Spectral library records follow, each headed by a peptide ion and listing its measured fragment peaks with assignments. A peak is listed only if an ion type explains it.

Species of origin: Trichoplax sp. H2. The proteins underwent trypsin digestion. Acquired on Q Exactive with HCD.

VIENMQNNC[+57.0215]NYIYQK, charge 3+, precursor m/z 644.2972
-----
101.071/18 imm Q
102.055/5 imm E
104.053/15 imm M
129.102/41 y(1)-H2O
130.086/34 y(1)-NH3
133.043/6 imm C(cam)
136.075/66 imm Y
147.113/55 y(1)
185.164/100 a(2)
213.159/38 b(2)
215.139/6 IE-CO internal
216.098/5 EN-CO internal
226.081/11 EN-H2O internal
243.132/12 IE internal
244.091/13 EN internal
249.160/6 YI-CO internal
257.160/11 y(2)-H2O
258.144/17 y(2)-NH3
260.106/4 MQ internal
275.170/19 y(2)
277.152/4 YI internal
292.128/19 YQ internal
357.121/6 ENM-H2O internal
375.131/4 ENM internal
391.197/4 NYI internal
438.234/50 y(3)
456.246/7 b(4)
551.318/14 y(4)
-----
Reliability: very high, 99%

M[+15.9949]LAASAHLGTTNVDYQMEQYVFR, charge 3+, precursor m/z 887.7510
-----
136.075/81 imm Y
175.119/49 y(1)
197.128/18 b(2)-CH4SO
233.131/100 a(2)
261.126/53 b(2)
268.165/17 b(3)-CH4SO
322.187/22 y(2)
332.164/38 b(3)
421.255/8 y(3)
584.317/20 y(4)
712.382/34 y(5)
841.421/43 y(6)
972.459/56 y(7)
1100.512/17 y(8)
1263.568/18 y(9)
1378.600/18 y(10)
-----
Reliability: very high, 99%

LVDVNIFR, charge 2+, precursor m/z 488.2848
-----
72.081/30 imm V
86.097/100 imm L/I
87.056/1 imm N
112.088/1 imm R-NH3
120.081/15 imm F
158.092/1 y(1)-NH3
175.119/12 y(1)
185.165/46 a(2)
200.139/4 NI-CO internal
213.160/9 b(2)
228.133/3 NI internal
310.177/1 b(3)-H2O
322.185/1 y(2)
328.187/3 b(3)
329.147/1 DVN internal
435.268/1 y(3)
549.313/5 y(4)
648.378/5 y(5)
763.409/21 y(6)
-----
Reliability: very high, 99%

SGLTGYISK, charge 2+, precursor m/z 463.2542
-----
74.061/6 imm T
84.081/15 imm K-NH3
86.097/100 imm L/I
117.066/6 a(2)
129.102/16 y(1)-H2O
130.086/7 y(1)-NH3
136.076/25 imm Y
143.118/5 GL-CO internal
145.061/7 b(2)
147.113/13 y(1)
159.076/3 TG internal
171.112/1 GL internal
187.144/5 LT-CO internal
201.123/1 IS internal
215.139/3 LT internal
234.145/10 y(2)
258.144/4 b(3)
322.141/3 TGY internal
347.229/3 y(3)
359.189/1 b(4)
382.219/3 y(7)-H2O++
410.731/4 y(8)-H2O++
567.315/7 y(5)
668.359/8 y(6)
-----
Reliability: very high, 99%

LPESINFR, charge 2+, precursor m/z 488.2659
-----
70.066/74 imm P
84.045/6 imm E-H2O
86.097/100 imm L/I
102.055/2 imm E
120.081/12 imm F
158.093/1 y(1)-NH3
173.128/1 SI-CO internal
175.119/12 y(1)
183.149/22 a(2)
199.107/10 PE-CO internal
201.123/12 SI internal
211.143/10 b(2)
227.102/10 PE internal
422.721/3 y(7)-H2O++
431.729/51 y(7)++
436.228/4 y(3)
479.748/2 p-NH3++
549.312/1 y(4)
636.346/19 y(5)
747.379/2 y(6)-H2O
765.399/16 y(6)
862.456/6 y(7)
-----
Reliability: very high, 99%